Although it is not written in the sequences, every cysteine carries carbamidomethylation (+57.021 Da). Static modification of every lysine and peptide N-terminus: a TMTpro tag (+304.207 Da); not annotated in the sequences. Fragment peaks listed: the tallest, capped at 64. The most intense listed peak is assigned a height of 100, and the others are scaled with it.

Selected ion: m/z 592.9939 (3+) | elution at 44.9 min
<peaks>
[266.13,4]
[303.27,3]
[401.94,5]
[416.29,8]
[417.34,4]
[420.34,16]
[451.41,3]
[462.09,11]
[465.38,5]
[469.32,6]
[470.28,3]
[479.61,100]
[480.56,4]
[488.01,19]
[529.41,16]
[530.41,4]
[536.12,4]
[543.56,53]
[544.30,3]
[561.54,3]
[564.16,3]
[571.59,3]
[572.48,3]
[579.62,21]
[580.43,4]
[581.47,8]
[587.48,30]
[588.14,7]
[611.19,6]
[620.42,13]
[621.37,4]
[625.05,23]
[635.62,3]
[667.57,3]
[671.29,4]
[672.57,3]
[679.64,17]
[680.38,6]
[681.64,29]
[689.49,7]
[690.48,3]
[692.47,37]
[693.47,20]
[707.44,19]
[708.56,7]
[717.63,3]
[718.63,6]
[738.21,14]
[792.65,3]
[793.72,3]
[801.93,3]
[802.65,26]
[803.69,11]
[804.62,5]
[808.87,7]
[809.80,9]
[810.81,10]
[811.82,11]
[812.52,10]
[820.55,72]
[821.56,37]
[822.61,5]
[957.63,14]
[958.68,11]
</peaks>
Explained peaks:
y2	303.27
y3	416.29
b1	420.34
y7++ or b6++	479.61
y4	529.41
y4 13C	530.41
b7++	543.56
y9++	579.62
b3	620.42
b3 13C	621.37
b8++	625.05
y11++	679.64
b9++	681.64
b4-H2O	689.49
b4-H2O 13C	690.48
y5	692.47
y5 13C	693.47
b4	707.44
b4 13C	708.56
b10++	738.21
y6 or b5	820.55
y7 or b6	957.63
Potential peptides:
1. DAESIHQYLLQR	near certain
Molecular formula: C72[13C]7H126N20[15N]2O24
Error: +6.1 ppm
Bonds covered: 7 of 11
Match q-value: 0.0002
Protein's organism: Homo sapiens
Precursor neutral mass: 1775.960 Da
Stretches of unproven order: A2-E3, I5-Q7, Q11-R12

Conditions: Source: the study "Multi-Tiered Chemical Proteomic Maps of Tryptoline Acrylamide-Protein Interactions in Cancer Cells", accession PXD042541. Sample from Homo sapiens. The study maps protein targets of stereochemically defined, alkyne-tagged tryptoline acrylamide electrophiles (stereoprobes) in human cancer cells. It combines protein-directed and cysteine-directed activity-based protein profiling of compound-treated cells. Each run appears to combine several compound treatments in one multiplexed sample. Sample details: strain: Ramos; material: cells. Proteins were subjected to digestion with trypsin. Fragmentation by CID. The fragment scans are low resolution (about ±0.5 m/z).